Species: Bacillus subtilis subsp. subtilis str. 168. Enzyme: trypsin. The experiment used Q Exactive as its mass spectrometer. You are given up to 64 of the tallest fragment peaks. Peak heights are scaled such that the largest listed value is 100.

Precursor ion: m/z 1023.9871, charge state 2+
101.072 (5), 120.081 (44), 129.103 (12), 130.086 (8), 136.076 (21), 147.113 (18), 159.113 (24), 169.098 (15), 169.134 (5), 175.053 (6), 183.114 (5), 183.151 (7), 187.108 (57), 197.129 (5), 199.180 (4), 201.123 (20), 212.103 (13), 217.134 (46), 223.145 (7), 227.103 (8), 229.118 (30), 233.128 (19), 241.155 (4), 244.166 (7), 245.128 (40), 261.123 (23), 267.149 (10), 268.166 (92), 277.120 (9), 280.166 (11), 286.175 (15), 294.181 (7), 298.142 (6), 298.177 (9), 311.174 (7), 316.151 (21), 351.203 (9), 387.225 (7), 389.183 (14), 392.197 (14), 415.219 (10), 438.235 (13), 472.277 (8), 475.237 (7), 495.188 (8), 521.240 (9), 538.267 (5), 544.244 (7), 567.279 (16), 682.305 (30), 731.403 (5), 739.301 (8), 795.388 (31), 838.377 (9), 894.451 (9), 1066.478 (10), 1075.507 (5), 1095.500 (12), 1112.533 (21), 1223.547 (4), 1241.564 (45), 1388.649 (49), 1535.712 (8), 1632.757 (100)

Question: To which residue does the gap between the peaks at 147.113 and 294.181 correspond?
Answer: The two peaks differ by 147.068; this matches phenylalanine (F), residue mass 147.068.

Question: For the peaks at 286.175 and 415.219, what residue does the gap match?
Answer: Peak-to-peak difference 129.044; matches glutamate (E), residue mass 129.043.

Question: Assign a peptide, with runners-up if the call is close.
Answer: VSVEPFFEW[Dioxidation]VIDESGFK - fairly high

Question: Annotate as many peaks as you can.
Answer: y1+ at 147.113, y2+ at 294.181, y3+ at 351.203, y4+ at 438.235, y5+ at 567.279, y6+ at 682.305, y7+ at 795.388, y8+ at 894.451, y9+ at 1112.533, y10+ at 1241.564, y11+ at 1388.649, y12+ at 1535.712, y13+ at 1632.757, b2+ at 187.108, b3+ at 286.175, b4+ at 415.219, y1-H2O+ at 129.103, y1-NH3+ at 130.086, y9-NH3+ at 1095.500, y10-H2O+ at 1223.547, b2-H2O+ at 169.098, b3-H2O+ at 268.166, a2+ at 159.113, a4+ at 387.225, internal VE-CO at 201.123, internal PF-CO at 217.134, internal EP at 227.103, internal VE at 229.118, internal PF at 245.128, internal FE at 277.120, internal SVE-H2O at 298.142, internal SVE at 316.151, internal PFF at 392.197, internal FEW[Dioxidation] at 495.188, internal EPFF at 521.240, internal PFFEW[Dioxidation]V at 838.377, imm. F at 120.081

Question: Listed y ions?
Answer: y1, y2, y3, y4, y5, y6, y7, y8, y9, y10, y11, y12 and y13.

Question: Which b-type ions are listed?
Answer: b2, b3 and b4.

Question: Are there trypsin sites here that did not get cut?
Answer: Zero missed sites.